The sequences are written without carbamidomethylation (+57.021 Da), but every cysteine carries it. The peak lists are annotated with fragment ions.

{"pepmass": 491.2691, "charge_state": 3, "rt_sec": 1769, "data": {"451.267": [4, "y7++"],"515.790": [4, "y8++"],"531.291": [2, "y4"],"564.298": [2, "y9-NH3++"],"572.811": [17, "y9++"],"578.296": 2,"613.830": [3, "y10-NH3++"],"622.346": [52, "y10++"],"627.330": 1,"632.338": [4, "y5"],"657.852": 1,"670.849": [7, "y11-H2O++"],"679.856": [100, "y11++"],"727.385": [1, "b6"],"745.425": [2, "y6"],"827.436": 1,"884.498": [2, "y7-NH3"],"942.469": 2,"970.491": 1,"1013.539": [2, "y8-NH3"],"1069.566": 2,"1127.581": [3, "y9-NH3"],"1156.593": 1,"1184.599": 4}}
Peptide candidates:
1. IDVNERITNLER (confidence 0.99)
Molecular formula: C61H106N20O22
Calculated monoisotopic mass: 1470.7791 Da
Precursor mass error: +4.4 ppm
Intensity explained: 92%
Stretches of unproven order: N9-R12

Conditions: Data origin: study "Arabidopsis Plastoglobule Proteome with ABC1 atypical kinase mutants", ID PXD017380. Taxon: Arabidopsis thaliana. The sample: strain: Col-0; time: 2.5 weeks growth; medium: soil, 16 hour photoperiod. The peptides come from proteins digested with trypsin. Instrument = Q Exactive.